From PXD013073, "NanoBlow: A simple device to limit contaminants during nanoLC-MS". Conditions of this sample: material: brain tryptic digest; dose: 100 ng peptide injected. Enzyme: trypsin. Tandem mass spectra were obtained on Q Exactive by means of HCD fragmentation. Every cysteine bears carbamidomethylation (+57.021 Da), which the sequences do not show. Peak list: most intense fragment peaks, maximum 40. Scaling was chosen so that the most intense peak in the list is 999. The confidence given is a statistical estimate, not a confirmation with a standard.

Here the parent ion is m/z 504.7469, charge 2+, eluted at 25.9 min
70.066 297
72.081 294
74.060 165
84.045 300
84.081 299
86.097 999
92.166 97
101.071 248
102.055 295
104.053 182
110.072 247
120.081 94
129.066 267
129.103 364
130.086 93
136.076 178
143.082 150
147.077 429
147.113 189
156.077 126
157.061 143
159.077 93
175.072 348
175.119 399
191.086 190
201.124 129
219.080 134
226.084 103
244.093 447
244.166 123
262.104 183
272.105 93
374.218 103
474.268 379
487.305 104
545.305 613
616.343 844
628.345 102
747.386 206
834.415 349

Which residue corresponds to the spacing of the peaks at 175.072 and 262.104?
Here the gap is 87.032, a match for serine (S) with its residue mass of 87.032.

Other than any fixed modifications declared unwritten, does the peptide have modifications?
No, none to report.

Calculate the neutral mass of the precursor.
1007.479 Da; that is (m/z − 1.00728) times 2.

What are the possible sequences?
SSSMAAGLER [confident]

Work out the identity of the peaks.
84.045  immonium E-H2O
86.097  immonium L/I
101.071  int(AG-CO)
102.055  immonium E
104.053  immonium M
129.066  int(AG)
143.082  int(AA)
147.077  a2+
157.061  b2-H2O+
175.072  b2+
175.119  y1+
191.086  int(SM-CO)
219.080  int(SM)
244.093  b3-H2O+
262.104  b3+
474.268  y4+
545.305  y5+
616.343  y6+
747.386  y7+
834.415  y8+

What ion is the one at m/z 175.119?
The annotation at m/z 175.119 is y1+, which stands for the last residue (R), charge 1+.

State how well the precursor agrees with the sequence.
The deviation from the calculated m/z of 504.7426 is +8.6 ppm.

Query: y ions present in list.
y1, y4, y5, y6, y7 and y8.

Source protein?
BAR/IMD domain-containing adapter protein 2 (Baiap2, Q8BKX1), residues 365 to 374.